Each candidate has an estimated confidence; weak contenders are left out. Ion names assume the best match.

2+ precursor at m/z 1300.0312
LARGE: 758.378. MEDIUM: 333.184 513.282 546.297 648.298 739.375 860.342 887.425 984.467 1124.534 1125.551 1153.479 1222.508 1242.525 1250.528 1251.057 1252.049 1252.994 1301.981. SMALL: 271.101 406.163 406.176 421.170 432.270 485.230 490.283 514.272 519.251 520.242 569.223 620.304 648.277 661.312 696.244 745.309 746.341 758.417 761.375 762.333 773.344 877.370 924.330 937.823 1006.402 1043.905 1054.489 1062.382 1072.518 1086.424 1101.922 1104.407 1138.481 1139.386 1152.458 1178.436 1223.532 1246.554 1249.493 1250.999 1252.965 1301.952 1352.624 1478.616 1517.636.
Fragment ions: y3 333.184, b3 406.176, int QNLE 485.230, b4 519.251, y6 546.297, a5 620.304, b5 648.298, b6-NH3 745.309, y8 758.378, b6 762.333, b7-NH3 860.342, b7 877.370, y9 887.425, y10 984.467, b8 1006.402, b9-NH3 1104.407, y12-H3PO4 1124.534, y12 1222.508, b11 1249.493, prec-H3PO4(2+) 1251.057, y15 1478.616, b14-H3PO4 1517.636
Top hit: YQNLENDEDGAQAS[+79.9663]PEPDGGVGTR - 0.99
Molecular formula: C102H156N31O47P; Monoisotopic mass: 2598.0507 Da; Matched intensity: 48%; Bond coverage: 14 of 23; From protein: Transmembrane protein 134 (TMEM134, Q9H6X4); Location: 57-80; Taxon: Homo sapiens; Order not shown by the fragments: Y1-N3, G10-A11, A13-S14, P17-D18, G19-V21, G22-R24

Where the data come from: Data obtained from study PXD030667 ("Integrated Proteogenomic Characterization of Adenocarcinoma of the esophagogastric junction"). The material is from Homo sapiens. Proteins were cut into peptides with trypsin. Instrument: autoflex.